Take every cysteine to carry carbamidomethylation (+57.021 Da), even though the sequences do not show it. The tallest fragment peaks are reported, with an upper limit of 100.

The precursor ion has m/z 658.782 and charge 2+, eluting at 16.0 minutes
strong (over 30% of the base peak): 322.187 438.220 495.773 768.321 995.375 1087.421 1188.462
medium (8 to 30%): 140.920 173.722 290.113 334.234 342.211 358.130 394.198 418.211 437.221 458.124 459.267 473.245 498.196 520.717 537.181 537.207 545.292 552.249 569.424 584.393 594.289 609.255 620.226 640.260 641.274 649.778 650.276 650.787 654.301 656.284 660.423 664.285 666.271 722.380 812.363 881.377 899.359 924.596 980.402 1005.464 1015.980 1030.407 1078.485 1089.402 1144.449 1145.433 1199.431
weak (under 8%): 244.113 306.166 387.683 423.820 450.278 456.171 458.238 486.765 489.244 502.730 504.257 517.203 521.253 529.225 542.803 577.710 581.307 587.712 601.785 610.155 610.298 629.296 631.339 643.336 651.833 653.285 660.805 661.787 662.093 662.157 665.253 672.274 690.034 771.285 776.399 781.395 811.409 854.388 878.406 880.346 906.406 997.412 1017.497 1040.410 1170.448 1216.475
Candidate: KTGMMDTDDFR
Confidence: 99%
PTMs: none | Chemical formula: C53H85N15O20S2 | Share of listed intensity explained: 36% | Residues whose order the peaks leave open: F10-R11
Peak identities: 322.187 = y2, 1087.421 = y9, 1188.462 = y10, 995.375 = b9, 768.321 = y6, 650.276 = parent-NH3++, 664.285 = b6, 899.359 = y7, 498.196 = b9++, 1030.407 = y8, 437.221 = y3, 552.249 = y4, 649.778 = parent-H2O++, 418.211 = b4, 1170.448 = y10-H2O, 880.346 = b8, 653.285 = y5

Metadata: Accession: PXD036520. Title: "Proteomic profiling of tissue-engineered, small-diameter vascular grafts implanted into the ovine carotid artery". Species of origin: Ovis aries. Peptides were generated by digestion with trypsin. For these measurements the instrument was timsTOF Pro.